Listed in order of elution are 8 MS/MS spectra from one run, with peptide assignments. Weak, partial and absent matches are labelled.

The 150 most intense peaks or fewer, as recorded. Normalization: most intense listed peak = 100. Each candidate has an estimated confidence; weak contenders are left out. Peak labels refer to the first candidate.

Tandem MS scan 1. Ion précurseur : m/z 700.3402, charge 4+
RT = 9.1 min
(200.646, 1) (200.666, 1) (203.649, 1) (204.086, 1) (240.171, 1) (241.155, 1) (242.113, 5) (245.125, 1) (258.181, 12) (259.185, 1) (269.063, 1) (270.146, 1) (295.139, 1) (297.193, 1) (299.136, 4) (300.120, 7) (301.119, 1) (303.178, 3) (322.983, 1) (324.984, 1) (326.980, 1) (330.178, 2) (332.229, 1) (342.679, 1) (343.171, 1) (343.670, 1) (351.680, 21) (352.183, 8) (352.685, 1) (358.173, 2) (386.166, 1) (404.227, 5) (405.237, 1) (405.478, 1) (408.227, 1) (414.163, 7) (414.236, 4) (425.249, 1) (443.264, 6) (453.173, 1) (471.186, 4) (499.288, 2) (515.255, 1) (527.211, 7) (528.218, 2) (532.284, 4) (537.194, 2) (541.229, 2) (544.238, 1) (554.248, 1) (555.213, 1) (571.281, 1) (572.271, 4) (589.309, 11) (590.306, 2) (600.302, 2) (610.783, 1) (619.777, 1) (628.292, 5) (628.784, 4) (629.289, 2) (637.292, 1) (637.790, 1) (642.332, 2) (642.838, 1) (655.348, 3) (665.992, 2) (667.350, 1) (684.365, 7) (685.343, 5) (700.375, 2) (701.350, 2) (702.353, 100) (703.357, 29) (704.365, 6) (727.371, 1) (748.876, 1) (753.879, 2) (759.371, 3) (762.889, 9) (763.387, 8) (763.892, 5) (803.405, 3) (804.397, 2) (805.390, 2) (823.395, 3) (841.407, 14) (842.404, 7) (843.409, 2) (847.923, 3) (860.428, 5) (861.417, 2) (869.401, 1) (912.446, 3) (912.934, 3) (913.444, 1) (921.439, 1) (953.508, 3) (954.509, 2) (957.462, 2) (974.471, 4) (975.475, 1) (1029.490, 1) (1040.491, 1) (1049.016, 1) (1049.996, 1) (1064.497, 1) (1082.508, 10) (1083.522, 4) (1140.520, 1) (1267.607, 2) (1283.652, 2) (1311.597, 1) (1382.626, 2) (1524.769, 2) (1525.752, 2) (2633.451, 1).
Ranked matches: unassigned

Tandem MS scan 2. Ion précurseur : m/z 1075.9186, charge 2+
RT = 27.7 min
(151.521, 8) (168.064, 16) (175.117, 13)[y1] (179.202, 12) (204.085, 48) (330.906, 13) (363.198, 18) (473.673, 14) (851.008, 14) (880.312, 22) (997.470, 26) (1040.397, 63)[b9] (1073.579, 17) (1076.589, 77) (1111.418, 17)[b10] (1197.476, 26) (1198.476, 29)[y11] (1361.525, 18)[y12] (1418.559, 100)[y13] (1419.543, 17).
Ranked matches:
1) EDSC[Carbamidomethyl]QLGYSAGPC[Carbamidomethyl]M[Oxidation]GMTS[Formyl]R: outside chance
2) EDSC[Carbamidomethyl]QLGYSAGPC[Carbamidomethyl]M[Oxidation]GMT[Formyl]SR: outside chance
3) EDSC[Carbamidomethyl]QLGYSAGPC[Carbamidomethyl]MGM[Oxidation]T[Formyl]SR: outside chance
These differ only in where the modification sits.

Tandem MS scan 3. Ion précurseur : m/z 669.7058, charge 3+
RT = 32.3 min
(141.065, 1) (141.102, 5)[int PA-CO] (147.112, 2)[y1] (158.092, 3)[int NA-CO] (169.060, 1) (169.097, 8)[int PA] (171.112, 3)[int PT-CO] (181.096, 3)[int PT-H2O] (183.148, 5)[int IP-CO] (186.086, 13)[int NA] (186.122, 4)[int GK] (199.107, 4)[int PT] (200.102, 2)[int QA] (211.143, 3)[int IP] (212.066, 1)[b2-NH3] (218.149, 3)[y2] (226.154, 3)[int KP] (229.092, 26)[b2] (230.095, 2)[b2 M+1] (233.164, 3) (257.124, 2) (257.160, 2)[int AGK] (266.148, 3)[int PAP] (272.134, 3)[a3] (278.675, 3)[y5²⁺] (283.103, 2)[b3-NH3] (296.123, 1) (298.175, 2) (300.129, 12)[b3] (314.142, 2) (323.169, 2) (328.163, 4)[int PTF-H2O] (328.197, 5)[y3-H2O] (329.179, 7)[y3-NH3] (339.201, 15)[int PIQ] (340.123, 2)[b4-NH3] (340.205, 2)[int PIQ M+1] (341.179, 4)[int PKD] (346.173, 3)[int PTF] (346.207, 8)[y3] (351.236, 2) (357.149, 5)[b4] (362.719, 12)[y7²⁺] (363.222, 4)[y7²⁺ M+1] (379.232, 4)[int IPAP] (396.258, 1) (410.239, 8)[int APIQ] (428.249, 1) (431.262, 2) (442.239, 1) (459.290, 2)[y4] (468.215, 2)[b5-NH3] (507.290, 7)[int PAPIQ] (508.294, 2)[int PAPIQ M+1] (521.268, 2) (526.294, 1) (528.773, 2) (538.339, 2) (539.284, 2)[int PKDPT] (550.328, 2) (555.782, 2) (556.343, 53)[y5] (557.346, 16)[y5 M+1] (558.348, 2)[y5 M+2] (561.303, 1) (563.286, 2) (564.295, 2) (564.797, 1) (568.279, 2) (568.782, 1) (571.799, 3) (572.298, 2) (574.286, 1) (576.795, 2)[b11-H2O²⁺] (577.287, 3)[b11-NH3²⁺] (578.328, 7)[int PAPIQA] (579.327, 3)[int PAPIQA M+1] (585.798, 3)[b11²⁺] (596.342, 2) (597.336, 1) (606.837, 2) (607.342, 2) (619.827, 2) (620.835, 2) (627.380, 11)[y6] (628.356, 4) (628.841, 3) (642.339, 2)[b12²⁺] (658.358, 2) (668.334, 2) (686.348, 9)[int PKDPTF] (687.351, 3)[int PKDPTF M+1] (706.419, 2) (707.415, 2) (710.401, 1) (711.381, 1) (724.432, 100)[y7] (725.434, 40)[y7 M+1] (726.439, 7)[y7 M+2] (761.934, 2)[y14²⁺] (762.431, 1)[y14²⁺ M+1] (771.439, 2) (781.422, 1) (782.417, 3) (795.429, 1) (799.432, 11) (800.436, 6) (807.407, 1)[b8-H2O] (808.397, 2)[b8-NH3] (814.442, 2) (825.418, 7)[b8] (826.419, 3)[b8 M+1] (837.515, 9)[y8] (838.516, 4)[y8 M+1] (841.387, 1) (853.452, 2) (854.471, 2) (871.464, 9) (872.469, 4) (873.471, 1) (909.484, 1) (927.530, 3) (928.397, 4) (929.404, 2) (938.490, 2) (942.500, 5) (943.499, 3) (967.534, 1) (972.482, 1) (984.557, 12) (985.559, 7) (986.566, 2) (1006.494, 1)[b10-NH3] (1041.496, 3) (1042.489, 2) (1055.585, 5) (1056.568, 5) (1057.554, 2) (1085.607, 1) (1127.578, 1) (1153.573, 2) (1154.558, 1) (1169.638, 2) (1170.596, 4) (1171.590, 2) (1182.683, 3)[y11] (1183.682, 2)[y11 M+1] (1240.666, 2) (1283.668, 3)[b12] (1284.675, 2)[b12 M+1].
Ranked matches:
1) [Carbamyl]-ANAGKPKDPTFIPAPIQAK: probable
Calculated monoisotopic mass: 2006.0949 Da
Precursor error: +0.3 ppm
Share of listed intensity explained: 72%

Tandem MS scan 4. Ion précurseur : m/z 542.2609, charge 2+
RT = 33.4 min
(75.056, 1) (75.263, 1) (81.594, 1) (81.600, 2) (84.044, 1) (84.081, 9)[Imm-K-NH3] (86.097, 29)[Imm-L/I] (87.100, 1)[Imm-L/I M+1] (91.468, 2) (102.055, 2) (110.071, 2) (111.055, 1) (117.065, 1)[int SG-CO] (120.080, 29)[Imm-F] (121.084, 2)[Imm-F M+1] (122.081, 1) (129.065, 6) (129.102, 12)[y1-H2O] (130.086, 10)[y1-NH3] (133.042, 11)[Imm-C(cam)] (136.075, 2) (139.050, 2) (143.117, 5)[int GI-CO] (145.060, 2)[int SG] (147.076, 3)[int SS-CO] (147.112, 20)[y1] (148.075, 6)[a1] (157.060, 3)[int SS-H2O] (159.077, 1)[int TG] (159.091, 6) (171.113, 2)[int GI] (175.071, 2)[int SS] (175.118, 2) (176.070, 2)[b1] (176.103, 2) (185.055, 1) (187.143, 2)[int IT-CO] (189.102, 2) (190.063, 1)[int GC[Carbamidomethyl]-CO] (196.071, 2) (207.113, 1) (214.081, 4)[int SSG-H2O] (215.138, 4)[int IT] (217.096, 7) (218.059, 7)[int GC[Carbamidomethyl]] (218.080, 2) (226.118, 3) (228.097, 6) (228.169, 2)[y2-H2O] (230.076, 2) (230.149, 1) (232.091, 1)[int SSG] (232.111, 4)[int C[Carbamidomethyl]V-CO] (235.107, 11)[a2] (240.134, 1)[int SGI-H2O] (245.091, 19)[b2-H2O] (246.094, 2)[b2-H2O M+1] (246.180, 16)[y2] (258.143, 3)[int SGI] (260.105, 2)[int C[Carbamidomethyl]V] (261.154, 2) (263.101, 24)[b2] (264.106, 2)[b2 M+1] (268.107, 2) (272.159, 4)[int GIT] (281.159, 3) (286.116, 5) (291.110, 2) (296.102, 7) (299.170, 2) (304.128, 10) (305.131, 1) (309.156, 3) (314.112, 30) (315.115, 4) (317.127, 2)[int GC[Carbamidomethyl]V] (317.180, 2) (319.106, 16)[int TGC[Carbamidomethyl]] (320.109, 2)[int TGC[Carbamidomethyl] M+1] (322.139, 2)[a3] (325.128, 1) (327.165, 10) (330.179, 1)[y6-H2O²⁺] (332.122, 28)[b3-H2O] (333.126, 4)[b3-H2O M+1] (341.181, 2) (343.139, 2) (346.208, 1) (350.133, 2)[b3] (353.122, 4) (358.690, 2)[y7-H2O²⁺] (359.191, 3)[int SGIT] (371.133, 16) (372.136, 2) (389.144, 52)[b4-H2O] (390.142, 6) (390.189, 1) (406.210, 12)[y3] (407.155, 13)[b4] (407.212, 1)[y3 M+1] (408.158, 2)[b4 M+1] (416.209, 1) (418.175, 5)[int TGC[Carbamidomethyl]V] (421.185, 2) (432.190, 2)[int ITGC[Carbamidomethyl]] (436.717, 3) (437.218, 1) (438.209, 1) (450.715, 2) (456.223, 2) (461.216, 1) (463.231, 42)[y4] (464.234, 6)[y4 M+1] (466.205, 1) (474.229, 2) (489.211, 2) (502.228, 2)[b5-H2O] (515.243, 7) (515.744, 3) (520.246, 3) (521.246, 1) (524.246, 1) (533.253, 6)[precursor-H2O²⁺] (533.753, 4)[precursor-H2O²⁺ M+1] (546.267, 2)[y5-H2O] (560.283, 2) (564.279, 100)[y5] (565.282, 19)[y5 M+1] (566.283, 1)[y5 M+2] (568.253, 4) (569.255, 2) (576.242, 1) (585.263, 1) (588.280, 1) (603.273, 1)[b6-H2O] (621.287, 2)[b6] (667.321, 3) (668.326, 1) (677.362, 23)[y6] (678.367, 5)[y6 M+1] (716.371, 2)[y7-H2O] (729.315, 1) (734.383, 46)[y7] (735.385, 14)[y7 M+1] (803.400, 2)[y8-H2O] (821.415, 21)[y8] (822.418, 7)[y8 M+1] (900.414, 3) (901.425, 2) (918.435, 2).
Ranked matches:
1) [Formyl]-FSSGITGC[Carbamidomethyl]VK: uncertain
2) FS[Formyl]SGITGC[Carbamidomethyl]VK: outside chance
These differ only in where the modification sits.

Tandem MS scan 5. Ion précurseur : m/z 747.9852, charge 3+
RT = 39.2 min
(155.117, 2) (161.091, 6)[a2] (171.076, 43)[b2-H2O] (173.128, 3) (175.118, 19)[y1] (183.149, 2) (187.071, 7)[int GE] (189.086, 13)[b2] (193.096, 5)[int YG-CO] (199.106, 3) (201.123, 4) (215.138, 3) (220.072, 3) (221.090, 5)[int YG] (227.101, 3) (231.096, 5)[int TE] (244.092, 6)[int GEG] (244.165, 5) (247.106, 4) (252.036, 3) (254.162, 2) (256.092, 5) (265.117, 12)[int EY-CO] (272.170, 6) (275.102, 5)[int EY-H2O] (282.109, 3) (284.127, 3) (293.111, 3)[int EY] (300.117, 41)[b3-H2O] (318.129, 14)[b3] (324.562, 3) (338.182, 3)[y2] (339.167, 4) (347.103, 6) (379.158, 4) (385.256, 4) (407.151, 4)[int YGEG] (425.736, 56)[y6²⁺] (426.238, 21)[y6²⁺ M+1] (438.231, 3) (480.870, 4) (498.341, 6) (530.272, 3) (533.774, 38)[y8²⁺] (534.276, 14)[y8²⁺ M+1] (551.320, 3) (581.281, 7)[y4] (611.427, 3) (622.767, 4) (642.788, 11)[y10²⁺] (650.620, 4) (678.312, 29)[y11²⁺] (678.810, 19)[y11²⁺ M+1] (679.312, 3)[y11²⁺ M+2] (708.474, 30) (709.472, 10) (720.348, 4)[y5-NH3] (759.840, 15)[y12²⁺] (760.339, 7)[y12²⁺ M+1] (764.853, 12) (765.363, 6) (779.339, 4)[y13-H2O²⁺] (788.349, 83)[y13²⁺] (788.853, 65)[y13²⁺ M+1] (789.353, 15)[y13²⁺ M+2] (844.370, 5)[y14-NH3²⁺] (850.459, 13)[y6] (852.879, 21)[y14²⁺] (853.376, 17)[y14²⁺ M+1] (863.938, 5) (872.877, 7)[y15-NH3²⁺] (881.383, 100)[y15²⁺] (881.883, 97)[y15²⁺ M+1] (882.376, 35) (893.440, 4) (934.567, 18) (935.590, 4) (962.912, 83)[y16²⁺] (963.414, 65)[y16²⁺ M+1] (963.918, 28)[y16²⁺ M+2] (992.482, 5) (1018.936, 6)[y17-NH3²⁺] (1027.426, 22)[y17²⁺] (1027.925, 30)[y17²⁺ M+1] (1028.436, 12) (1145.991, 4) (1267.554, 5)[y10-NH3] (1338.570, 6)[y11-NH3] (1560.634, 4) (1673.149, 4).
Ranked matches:
1) STEYGEGYACDTDLRGWYR: secure
Calculated monoisotopic mass: 2240.9433 Da
Precursor error: -4.2 ppm
Share of listed intensity explained: 81%

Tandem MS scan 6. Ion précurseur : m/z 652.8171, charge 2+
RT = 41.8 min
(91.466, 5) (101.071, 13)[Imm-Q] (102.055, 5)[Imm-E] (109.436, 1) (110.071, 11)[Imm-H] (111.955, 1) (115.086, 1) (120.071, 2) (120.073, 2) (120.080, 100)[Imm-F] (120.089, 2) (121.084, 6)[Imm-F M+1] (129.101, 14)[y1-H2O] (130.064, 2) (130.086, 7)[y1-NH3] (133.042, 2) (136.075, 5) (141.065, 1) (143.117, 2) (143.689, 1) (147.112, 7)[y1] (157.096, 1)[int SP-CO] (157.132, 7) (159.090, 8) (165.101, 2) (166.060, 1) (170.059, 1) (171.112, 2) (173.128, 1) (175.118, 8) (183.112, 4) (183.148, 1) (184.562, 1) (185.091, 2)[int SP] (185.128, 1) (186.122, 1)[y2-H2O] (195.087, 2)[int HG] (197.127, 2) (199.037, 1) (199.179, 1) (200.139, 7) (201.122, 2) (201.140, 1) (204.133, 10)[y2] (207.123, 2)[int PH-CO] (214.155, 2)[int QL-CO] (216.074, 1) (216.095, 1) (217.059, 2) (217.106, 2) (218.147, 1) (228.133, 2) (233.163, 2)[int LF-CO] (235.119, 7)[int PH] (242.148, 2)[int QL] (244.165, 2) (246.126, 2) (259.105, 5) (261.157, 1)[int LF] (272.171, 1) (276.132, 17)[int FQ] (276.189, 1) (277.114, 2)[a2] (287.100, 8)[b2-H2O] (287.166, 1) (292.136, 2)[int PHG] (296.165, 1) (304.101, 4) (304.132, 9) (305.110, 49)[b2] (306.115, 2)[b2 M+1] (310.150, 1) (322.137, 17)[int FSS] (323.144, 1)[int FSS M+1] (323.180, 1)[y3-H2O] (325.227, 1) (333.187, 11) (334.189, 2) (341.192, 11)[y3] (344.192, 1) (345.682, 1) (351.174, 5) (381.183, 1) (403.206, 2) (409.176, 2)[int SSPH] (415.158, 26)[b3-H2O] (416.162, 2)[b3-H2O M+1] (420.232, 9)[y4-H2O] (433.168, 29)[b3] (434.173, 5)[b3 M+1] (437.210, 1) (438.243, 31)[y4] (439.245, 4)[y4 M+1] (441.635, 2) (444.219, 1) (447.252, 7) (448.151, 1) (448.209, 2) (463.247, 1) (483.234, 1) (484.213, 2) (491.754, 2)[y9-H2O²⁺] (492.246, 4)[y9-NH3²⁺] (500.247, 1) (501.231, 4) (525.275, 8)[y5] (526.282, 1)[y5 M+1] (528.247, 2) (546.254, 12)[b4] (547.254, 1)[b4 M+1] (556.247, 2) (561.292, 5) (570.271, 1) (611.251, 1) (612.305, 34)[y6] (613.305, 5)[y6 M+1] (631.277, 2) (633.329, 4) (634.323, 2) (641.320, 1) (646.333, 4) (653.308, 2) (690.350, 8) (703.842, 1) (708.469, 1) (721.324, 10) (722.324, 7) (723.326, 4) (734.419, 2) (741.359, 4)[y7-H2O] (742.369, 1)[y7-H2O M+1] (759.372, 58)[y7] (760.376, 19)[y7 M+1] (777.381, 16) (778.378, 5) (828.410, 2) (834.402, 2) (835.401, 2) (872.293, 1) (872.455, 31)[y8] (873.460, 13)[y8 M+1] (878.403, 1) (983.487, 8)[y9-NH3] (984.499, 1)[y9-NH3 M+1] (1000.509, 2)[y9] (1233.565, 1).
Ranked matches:
1) [Formyl]-EFQLFSSPHGK: probable
Calculated monoisotopic mass: 1303.6197 Da
Precursor error: -0.0 ppm
Share of listed intensity explained: 71%

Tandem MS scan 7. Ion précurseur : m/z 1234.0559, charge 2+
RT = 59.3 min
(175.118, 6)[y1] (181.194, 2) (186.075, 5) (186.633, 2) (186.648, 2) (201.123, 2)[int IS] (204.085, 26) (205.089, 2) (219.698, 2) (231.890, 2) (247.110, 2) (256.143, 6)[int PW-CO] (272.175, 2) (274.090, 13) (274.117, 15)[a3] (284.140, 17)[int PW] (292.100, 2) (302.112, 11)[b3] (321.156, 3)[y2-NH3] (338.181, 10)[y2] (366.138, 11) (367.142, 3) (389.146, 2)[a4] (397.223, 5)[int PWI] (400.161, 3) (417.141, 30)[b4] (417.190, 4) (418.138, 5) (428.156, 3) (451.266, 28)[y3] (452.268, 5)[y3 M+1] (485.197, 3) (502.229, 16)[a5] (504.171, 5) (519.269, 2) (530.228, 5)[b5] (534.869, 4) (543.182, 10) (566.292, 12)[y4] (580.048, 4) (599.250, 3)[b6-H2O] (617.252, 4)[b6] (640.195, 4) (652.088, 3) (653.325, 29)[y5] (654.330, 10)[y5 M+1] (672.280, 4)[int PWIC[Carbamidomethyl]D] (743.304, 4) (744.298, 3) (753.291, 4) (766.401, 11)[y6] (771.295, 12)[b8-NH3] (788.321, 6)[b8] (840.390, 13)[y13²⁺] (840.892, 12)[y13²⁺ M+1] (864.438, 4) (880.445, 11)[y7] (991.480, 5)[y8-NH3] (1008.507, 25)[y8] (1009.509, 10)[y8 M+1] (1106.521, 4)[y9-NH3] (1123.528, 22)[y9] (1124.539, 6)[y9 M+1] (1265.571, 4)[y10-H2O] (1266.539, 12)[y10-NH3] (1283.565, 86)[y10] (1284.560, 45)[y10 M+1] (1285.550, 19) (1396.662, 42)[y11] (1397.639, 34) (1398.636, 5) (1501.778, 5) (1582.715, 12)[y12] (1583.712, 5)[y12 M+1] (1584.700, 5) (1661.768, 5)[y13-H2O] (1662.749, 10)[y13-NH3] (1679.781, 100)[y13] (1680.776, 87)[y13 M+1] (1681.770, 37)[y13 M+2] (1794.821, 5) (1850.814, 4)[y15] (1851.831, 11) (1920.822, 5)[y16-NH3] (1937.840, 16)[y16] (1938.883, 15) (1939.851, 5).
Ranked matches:
1) D[Dehydrated]GFDISGNPWIC[Carbamidomethyl]DQNLSDLYR: favoured
2) DGFD[Dehydrated]ISGNPWIC[Carbamidomethyl]DQNLSDLYR: outside chance
These differ only in where the modification sits.

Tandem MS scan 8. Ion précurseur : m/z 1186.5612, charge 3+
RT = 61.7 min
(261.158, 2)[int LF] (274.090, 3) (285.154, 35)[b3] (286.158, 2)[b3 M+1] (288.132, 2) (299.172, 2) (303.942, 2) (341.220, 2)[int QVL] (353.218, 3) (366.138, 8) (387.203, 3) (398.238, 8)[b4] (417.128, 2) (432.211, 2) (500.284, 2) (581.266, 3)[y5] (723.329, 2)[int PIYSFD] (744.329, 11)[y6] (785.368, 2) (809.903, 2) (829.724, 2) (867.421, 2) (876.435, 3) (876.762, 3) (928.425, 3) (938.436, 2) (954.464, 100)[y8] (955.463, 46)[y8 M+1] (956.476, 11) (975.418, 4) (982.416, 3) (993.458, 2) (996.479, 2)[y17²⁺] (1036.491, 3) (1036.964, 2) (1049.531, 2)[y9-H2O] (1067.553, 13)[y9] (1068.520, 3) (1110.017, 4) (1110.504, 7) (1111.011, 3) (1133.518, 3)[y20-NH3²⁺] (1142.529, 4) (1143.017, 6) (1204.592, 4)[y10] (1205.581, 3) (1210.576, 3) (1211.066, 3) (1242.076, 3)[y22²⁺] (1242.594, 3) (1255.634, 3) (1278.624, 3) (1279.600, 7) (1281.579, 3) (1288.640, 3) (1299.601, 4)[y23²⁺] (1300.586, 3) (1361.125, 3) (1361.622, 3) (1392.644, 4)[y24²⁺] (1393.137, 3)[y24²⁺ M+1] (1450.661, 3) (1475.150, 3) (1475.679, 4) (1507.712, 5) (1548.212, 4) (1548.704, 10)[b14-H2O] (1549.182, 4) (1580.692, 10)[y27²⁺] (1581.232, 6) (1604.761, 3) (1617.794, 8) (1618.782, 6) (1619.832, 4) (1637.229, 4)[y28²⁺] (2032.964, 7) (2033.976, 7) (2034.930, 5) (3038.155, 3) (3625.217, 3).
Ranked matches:
1) GQVLFN[Deamidated]NWDSIFSGHGGQFNM[Oxidation]HIPIYSFDGR: outside chance
2) GQVLFNN[Deamidated]WDSIFSGHGGQFNM[Oxidation]HIPIYSFDGR: outside chance
3) GQVLFNNWDSIFSGHGGQFNM[Oxidation]HIPIYSFDGR picked at isotope +1: outside chance
The extra dalton could be deamidation or an isotope peak.

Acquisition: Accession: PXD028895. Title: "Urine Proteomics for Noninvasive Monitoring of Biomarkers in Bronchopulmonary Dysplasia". Biological source: Homo sapiens. The sample: material: urine; time: within 72 hours of birth; extract: MStern Blotting tryptic digest. Proteolysis was carried out with trypsin. For these measurements the instrument was Q Exactive and fragmentation was done by HCD.